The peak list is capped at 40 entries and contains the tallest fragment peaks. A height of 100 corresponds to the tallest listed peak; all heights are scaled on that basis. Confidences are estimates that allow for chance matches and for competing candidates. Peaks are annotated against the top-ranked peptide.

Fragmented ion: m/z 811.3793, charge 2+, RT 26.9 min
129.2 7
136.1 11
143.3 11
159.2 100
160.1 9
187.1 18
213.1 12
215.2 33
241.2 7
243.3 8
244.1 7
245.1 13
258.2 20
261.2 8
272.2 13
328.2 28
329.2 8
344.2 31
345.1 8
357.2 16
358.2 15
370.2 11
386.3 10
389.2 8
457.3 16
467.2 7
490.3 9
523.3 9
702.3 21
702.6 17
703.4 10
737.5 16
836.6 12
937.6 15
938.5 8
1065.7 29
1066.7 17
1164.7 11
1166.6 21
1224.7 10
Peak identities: 261.2 -> y2 +NK, 389.2 -> y4 +AG, 490.3 -> y5 +T, 702.3 -> y7 +PD, 1166.6 -> y11, 357.2 -> b3 +GIW, 129.2 -> y1-H2O, 243.3 -> y2-H2O, 143.3 -> a2, 136.1 -> imm(Y), 159.2 -> imm(W)
Ranked matches:
* GIWVGYEDPDTAGNK (90%)
Formula: C72H104N18O25
Theoretical neutral mass: 1620.7420 Da
Precursor mass error: +1.3 ppm
From protein: Chitinase-like protein EN03 isoform X1 (LOC413324, A0A7M7IRR6)
Position in protein: 389-403
Taxon: Apis mellifera
Neutral mass: 1620.744 Da
Cleavage: one end was not made by the enzyme
Order not shown by the fragments: G1-W3, G5-D8, P9-D10, A12-G13, N14-K15

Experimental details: Species: Apis mellifera. The study maps the cell surface proteome (surfaceome) of honey bee hemocytes to catalogue proteins that mediate immune cell interactions. Hemocytes were shaved with trypsin to release surface peptides, which were analysed by shotgun proteomics alongside transcriptomics. Experimental condition: material: hemocytes; extract: cell-surface tryptic shaving peptides. Proteins were subjected to digestion with trypsin. MS/MS on Orbitrap Exploris 240, fragmentation by HCD. Low-resolution MS/MS; allow 0.5 m/z on fragment masses.